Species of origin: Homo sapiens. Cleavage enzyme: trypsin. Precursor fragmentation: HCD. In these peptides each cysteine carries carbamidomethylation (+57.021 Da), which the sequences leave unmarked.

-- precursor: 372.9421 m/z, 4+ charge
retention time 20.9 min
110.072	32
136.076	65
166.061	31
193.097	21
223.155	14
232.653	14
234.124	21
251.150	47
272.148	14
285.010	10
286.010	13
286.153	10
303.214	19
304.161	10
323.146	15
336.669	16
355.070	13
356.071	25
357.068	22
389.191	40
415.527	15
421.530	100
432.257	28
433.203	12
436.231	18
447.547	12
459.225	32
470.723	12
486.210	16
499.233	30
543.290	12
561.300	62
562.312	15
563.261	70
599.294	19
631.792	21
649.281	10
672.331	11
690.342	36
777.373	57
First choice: IIHGAGYSEEERK, probability 0.99
Modifications: none
Formula: C64H101N19O22
Calculated mass: 1487.7369 Da
Precursor error: +1.6 ppm
Bond coverage: 10 of 12
Measured neutral mass: 1487.739 Da
Stretches of unproven order: G4-A5, R12-K13
Assigned peaks: {"imm. H": 110.072, "imm. Y": 136.076, "internal IH-CO": 223.155, "internal IH": 251.150, "y4-H2O(2+)": 272.148, "internal ER": 286.153, "y2": 303.214, "internal HGAG": 323.146, "y5-H2O(2+)": 336.669, "y6(2+)": 389.191, "y11(3+)": 421.530, "y3": 432.257, "y12(3+)": 459.225, "y7(2+)": 470.723, "y8(2+)": 499.233, "y4-H2O": 543.290, "y4": 561.300, "y10(2+)": 563.261, "y11(2+)": 631.792, "y5-H2O": 672.331, "y5": 690.342, "y6": 777.373}